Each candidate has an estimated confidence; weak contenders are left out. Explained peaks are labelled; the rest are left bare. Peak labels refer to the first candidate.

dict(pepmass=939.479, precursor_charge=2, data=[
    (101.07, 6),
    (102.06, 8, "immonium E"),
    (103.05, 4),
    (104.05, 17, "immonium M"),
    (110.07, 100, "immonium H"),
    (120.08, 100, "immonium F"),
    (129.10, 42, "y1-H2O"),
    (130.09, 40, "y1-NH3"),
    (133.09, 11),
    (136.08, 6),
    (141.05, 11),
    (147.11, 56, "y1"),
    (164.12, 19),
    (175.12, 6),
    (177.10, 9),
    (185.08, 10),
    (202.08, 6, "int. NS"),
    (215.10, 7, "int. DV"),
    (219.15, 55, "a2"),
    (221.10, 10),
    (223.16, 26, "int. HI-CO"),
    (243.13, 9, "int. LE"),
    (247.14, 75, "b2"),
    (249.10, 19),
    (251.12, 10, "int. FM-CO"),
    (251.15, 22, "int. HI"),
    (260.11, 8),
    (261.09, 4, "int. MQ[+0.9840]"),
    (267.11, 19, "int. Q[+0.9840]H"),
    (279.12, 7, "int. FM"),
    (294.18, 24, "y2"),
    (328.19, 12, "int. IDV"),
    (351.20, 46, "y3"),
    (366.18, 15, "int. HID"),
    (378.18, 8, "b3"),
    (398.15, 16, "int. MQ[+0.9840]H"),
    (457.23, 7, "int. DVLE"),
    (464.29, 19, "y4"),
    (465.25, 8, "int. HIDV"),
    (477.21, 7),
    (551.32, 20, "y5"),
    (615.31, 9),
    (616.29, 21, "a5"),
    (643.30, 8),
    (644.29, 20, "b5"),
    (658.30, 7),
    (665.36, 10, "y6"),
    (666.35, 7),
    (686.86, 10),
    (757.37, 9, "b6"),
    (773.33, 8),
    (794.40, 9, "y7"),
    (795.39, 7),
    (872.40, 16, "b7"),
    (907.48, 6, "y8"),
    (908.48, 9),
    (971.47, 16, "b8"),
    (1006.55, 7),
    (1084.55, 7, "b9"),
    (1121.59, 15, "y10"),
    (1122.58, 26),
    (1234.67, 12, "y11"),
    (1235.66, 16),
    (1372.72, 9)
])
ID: VFMQ[+0.9840]HIDVLENSLGFK
Reliability: very weak, 30%
Precursor neutral mass: 1876.943 Da

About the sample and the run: Species of origin: Rattus norvegicus. Conditions of this sample: method: nanoLC-MS/MS, data-dependent acquisition, label-free. Proteins were cut into peptides with trypsin.